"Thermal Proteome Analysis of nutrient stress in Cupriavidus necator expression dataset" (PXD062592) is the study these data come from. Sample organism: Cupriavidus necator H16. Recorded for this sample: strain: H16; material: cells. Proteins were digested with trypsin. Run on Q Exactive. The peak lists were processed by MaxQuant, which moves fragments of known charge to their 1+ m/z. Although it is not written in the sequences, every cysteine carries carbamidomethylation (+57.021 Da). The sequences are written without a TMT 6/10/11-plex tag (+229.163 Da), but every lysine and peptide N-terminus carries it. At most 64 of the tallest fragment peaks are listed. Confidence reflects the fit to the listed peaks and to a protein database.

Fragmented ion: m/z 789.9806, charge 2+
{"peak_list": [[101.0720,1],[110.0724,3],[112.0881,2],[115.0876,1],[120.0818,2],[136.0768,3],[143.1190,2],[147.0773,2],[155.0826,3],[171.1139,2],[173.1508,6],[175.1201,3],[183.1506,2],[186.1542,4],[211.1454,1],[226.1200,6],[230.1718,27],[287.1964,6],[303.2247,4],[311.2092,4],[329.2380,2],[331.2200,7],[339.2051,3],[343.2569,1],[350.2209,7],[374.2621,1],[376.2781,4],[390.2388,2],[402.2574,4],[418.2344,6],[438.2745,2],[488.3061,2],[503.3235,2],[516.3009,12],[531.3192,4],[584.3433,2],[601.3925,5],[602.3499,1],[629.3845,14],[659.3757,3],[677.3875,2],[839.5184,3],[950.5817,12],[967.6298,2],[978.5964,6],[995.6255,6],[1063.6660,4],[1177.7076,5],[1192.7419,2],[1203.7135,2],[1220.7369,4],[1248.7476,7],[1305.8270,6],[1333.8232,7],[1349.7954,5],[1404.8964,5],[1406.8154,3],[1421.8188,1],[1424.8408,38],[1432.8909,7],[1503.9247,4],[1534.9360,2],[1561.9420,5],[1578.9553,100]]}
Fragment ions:
m/z 147.0773: y2
m/z 584.3433: y7
m/z 950.5817: y10
m/z 1063.6660: y11
m/z 1177.7076: y12
m/z 1248.7476: y13
m/z 331.2200: b1
m/z 402.2574: b2
m/z 516.3009: b3
m/z 629.3845: b4
m/z 839.5184: b6
m/z 995.6255: b7
m/z 1220.7369: b10
m/z 1333.8232: b11
m/z 1432.8909: b12
m/z 1503.9247: b13
m/z 978.5964: b7-NH3
m/z 1203.7135: b10-NH3
m/z 303.2247: a1
m/z 374.2621: a2
m/z 488.3061: a3
m/z 601.3925: a4
m/z 967.6298: a7
m/z 1192.7419: a10
m/z 1305.8270: a11
m/z 1404.8964: a12
m/z 1578.9553: p
m/z 226.1200: internal-PGA
m/z 339.2051: internal-PGAI
m/z 438.2745: internal-NLPL
m/z 112.0881: immonium R-NH3
m/z 230.1718: whole tag
Proposed peptides: {"TANLPLRPGAIVAG": "99%"}
Modifications: only the fixed ones
Molecular formula: C68[13C]4H124N19[15N]O19
Monoisotopic mass: 1577.9456 Da
Matched intensity: 67%
Bonds covered: 10 of 13
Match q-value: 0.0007
Protein: ABC-type transporter, periplasmic component: PAAT family (H16_A0772, Q0KDK2)
Position in protein: 206-219
Cleavage: one end was not made by the enzyme